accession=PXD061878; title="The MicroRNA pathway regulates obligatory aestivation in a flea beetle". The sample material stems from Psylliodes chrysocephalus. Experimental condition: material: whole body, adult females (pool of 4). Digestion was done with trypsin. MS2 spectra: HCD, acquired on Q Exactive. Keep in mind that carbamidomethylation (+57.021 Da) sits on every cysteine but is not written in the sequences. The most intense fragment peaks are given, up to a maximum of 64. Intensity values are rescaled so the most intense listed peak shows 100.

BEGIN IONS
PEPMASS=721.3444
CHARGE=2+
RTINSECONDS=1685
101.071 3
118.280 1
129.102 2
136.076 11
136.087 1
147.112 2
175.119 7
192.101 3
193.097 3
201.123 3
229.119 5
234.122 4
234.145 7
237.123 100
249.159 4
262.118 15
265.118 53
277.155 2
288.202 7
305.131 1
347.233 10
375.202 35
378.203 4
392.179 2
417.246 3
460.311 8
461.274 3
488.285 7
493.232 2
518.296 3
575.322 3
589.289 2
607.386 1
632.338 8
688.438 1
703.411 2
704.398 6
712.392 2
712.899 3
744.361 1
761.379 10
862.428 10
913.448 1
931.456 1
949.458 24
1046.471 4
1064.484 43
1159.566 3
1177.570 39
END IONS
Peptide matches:
#1 TYLDSTENTEIR: 99%
Chemical formula: C60H96N16O25
Error: +0.7 ppm
Matched intensity: 74%
Backbone bonds with an ion: 10 of 11
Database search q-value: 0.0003
Protein match: Myotrophin (PSYICH_LOCUS12779, A0A9P0GFS4)
Residues: 102-113
Precursor neutral mass: 1440.674 Da
Residues the ladder does not order: T1-Y2
Interpreted peaks: 175.119 = y1+, 288.202 = y2+, 417.246 = y3+, 518.296 = y4+, 632.338 = y5+, 761.379 = y6+, 862.428 = y7+, 949.458 = y8+, 1064.484 = y9+, 1177.570 = y10+, 589.289 = y10++, 265.118 = b2+, 378.203 = b3+, 493.232 = b4+, 744.361 = y6-NH3+, 931.456 = y8-H2O+, 1046.471 = y9-H2O+, 1159.566 = y10-H2O+, 237.123 = a2+, 201.123 = int. LD-CO, 229.119 = int. LD, 249.159 = int. YL-CO, 277.155 = int. YL, 392.179 = int. YLD, 136.076 = immonium Y